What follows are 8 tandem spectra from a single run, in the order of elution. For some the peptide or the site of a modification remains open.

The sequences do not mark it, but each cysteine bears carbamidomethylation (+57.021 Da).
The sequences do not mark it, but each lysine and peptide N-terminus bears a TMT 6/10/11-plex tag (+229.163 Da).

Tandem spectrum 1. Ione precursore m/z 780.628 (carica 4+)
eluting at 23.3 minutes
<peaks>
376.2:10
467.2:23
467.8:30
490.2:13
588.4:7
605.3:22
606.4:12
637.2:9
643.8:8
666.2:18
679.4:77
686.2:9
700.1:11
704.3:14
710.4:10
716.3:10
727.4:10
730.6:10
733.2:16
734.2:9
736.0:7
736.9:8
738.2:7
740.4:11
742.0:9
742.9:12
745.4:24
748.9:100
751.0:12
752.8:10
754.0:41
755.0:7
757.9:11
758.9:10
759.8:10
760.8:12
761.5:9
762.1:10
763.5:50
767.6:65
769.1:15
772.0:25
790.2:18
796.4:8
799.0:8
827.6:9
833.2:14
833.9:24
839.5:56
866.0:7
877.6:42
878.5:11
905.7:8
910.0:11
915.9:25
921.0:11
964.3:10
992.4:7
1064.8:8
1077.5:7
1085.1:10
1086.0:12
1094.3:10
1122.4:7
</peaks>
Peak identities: none made
Assignment: no confident match

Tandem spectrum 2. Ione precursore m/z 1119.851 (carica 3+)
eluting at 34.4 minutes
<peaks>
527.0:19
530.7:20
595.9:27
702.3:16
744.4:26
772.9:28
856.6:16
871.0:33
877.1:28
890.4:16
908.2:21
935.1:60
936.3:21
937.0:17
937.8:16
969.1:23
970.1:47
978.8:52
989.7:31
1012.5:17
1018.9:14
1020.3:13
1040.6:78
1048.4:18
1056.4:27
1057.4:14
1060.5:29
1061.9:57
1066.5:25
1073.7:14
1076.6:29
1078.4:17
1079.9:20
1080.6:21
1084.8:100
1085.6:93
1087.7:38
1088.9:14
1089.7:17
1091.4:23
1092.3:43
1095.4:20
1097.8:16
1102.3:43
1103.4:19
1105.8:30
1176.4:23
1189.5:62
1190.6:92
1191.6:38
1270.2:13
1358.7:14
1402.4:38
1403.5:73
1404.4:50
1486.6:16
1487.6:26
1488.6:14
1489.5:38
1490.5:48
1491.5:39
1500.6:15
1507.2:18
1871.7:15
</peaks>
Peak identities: none made
Assignment: unknown

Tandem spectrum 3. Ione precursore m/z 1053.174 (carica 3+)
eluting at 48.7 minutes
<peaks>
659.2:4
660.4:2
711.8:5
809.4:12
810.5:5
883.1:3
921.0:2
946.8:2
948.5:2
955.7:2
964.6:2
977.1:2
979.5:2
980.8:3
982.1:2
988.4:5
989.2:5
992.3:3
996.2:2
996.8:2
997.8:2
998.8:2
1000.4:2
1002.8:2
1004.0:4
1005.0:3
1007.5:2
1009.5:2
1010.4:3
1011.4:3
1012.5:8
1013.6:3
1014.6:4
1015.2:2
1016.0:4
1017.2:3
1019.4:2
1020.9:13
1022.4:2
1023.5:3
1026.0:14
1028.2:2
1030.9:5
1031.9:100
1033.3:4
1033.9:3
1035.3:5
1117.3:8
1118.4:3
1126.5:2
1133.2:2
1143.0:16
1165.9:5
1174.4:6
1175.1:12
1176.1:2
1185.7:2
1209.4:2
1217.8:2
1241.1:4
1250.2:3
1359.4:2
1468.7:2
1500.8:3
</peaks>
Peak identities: b(4) at 659.2; b(4)+i at 660.4; y(5) at 809.4; y(5)+i at 810.5; y(16)^2 at 1020.9; b(19)^2 at 1174.4
Assignment: EGQDQSQDM[Oxidation]ELVETRPSGDGTFQK with an M+1 precursor, doubtful, 30% / EGQDQ[Deamidated]SQDM[Oxidation]ELVETRPSGDGTFQK, doubtful, 5% / other, leaning, 65%

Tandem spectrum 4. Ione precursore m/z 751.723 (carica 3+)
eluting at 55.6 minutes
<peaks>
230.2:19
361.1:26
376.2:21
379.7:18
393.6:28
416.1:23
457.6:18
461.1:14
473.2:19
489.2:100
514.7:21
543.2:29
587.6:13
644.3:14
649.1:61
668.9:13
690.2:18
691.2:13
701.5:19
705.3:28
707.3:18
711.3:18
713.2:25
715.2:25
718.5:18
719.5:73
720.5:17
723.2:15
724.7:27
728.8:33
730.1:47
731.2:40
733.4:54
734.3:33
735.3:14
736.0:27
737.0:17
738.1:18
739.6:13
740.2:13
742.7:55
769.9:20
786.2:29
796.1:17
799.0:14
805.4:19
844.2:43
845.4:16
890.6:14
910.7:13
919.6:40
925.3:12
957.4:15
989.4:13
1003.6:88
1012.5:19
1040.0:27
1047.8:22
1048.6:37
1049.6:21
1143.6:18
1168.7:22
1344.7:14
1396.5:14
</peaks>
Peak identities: b(6)^2 at 393.6; y(4) at 416.1; b(8)^2 at 457.6; b(10)^2 at 514.7; b(11)^2 at 543.2; y(6) at 644.3; b(5) or b(13)^2 at 649.1; b(14)^2 at 705.3; y(7) at 715.2; b(15)^2 at 769.9; b(6) at 786.2; b(16)^2 at 805.4; y(8) at 844.2; y(8)+i at 845.4; b(18)^2 at 919.6; y(9) at 957.4; b(21)^2 at 1040.0; y(15) at 1396.5
Assignment: FSAGGHAGGGGPNLEALDAVAR, confident, 99%

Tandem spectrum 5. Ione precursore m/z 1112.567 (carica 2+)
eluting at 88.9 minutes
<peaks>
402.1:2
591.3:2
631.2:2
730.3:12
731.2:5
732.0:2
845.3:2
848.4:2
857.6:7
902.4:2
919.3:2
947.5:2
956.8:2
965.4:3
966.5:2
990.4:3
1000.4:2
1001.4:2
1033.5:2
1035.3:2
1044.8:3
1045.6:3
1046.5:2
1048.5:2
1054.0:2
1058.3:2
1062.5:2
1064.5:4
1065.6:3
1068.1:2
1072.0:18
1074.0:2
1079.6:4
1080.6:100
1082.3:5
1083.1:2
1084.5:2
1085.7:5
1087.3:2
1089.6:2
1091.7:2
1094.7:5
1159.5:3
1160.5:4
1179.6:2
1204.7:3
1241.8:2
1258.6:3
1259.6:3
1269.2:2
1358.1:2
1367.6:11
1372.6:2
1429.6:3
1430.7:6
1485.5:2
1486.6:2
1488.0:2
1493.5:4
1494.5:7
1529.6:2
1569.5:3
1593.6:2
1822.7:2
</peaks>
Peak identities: y(3) at 402.1; y(6) at 631.2; y(7) at 730.3; y(7)+i at 731.2; b(6)-18 at 947.5; b(6) at 965.4; b(7) at 1064.5; y(11) at 1160.5; y(12) at 1259.6; y(14) at 1486.6; b(11) at 1494.5; b(15) at 1822.7
Assignment: DFVM[Oxidation]NLVN[Deamidated]SLDVGGDNIR, tentative, 60% / DFVM[Oxidation]NLVNSLDVGGDNIR with an M+1 precursor, doubtful, 25% / DFVM[Oxidation]N[Deamidated]LVNSLDVGGDNIR, doubtful, 5%
A deamidated peptide is hard to tell from a heavier isotope of the unmodified one.

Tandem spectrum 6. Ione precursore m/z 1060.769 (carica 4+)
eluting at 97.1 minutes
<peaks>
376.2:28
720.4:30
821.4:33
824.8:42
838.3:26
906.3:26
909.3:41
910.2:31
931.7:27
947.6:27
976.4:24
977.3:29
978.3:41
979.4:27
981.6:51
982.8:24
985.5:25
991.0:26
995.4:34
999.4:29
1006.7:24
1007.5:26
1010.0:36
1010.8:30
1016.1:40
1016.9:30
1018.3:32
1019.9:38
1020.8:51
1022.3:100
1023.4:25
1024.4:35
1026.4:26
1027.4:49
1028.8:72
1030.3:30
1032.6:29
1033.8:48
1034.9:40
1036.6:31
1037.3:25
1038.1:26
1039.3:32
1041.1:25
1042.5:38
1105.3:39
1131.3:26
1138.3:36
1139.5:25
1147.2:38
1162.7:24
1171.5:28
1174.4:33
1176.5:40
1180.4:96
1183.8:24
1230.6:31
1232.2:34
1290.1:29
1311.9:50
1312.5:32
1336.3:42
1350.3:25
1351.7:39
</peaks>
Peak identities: y(7) at 838.3; y(8) at 909.3; y(8)+i at 910.2; b(7) at 1006.7; y(20)^2 at 1019.9; b(16)^2 at 1037.3; y(11) at 1138.3; y(11)+i at 1139.5; b(22)^2 at 1351.7
Assignment: LEIHNAVLEDEGVYTCEATNTLGQTLASAAFDAQAMR with an M+1 precursor, fairly confident, 90%

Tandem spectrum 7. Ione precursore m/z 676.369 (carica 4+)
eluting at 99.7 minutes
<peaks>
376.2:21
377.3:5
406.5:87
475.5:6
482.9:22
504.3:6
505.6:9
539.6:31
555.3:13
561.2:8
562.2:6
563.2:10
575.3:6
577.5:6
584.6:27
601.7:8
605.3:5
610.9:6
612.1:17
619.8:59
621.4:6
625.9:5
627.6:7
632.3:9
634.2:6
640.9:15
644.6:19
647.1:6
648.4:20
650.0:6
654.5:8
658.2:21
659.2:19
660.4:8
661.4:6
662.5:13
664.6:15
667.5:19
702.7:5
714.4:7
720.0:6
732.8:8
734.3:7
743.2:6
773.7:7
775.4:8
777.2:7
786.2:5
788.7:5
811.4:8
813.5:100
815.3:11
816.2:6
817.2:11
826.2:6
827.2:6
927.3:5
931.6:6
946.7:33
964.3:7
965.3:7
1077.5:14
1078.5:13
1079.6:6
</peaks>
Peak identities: y(1) at 376.2; y(1)+i at 377.3; y(5)^2 at 406.5; y(2) at 504.3; y(4) at 714.4; y(5) at 811.4; b(5) at 817.2; b(6) at 964.3; b(7) at 1077.5
Assignment: EDPFVFIPEDDPLFPPIQK with an M+1 precursor, fairly confident, 90%

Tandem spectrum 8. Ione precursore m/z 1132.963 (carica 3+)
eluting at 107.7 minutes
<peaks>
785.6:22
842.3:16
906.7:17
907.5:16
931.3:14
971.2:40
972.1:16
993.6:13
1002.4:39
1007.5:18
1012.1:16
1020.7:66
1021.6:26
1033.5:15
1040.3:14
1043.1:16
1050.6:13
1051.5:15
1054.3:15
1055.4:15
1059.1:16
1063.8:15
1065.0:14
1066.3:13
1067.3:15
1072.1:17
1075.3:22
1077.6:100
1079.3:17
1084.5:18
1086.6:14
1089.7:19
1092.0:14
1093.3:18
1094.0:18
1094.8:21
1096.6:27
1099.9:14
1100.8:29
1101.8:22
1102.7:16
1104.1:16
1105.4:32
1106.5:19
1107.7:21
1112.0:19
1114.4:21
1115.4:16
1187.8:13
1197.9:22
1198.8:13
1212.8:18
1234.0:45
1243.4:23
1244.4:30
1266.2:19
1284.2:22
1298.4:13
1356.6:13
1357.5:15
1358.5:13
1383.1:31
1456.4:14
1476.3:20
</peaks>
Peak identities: b(10)^2 at 785.6; b(12)^2 at 906.7; y(8) at 931.3; b(13)^2 at 971.2; y(9) at 1002.4; b(14)^2 at 1020.7; b(15)^2 at 1077.6; b(5) at 1086.6; b(17)^2 at 1197.9; y(23)^2 at 1284.2; y(12) at 1356.6
Assignment: KLEEQLQGGQIEEVILQAENELSLAR with an M+1 precursor, leaning, 75% / KLEEQLQGGQIEEVILQ[Deamidated]AENELSLAR, doubtful, 5% / other, doubtful, 20%
A deamidated peptide is hard to tell from a heavier isotope of the unmodified one.

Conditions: In terms of species, the sample is from Sus scrofa domesticus. Protease used: trypsin. Run on Orbitrap Fusion Lumos, fragmented with CID. Fragment masses are of low resolution, good to about 0.5 m/z.